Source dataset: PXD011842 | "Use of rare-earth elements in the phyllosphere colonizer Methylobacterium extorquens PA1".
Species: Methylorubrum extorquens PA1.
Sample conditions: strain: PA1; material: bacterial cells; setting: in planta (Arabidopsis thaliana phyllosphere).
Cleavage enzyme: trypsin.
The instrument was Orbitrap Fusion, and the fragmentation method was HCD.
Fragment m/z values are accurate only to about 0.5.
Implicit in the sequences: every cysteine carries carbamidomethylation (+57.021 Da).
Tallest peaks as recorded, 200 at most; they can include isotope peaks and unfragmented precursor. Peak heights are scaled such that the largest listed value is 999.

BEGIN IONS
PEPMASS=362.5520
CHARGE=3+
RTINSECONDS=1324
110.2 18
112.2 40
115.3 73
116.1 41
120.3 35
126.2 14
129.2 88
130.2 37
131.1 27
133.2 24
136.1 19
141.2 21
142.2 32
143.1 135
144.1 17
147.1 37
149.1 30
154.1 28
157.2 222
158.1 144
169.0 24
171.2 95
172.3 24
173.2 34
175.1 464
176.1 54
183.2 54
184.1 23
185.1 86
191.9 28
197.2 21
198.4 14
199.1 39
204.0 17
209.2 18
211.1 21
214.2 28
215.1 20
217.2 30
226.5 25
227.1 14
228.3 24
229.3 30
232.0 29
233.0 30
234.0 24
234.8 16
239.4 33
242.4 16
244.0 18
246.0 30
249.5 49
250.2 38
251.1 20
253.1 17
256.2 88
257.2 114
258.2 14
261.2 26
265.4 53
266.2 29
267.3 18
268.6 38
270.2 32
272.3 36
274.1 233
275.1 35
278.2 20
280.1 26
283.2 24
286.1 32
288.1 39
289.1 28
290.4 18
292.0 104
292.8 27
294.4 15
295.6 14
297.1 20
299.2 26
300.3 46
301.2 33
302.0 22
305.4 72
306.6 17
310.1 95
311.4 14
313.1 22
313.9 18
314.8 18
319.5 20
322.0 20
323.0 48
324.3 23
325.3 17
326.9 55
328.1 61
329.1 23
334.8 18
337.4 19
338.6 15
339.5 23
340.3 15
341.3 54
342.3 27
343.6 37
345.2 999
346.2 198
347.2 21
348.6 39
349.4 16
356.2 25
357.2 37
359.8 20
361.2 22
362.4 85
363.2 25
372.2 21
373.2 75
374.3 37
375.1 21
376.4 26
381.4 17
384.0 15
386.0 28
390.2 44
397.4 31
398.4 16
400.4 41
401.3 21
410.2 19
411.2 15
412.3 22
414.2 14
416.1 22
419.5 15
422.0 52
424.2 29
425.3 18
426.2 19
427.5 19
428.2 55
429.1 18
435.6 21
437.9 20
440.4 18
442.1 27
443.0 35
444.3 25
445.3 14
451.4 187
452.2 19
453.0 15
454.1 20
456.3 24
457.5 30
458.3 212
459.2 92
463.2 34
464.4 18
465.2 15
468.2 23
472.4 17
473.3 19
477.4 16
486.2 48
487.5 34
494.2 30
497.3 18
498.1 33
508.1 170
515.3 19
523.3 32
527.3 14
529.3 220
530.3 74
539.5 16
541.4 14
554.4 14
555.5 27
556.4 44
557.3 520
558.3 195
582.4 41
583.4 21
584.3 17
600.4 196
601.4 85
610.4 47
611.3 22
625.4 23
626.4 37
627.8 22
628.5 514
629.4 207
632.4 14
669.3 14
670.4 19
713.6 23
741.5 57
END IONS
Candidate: ALRSEAIAVR
Match confidence: 0.99
Mods: none | Chemical formula: C46H84N16O14 | Calculated monoisotopic mass: 1084.6353 Da | Error: -1.0 ppm | Matched intensity: 45% | Backbone bonds with an ion: 8 of 9 | Neutral mass: 1084.634 Da | Order not shown by the fragments: S4-E5
Annotated peaks: a2 at 157.2; b3 2+ at 171.2; y1 at 175.1; b2 at 185.1; y2-H2O at 256.2; y2-NH3 at 257.2; y2 at 274.1; b3 at 341.3; y3 at 345.2; y8 2+ at 451.4; y4 at 458.3; y9 2+ at 508.1; y5 at 529.3; y5 iso1 at 530.3; b5 at 557.3; b5 iso1 at 558.3; b6 at 628.5; b6 iso1 at 629.4; b7 at 741.5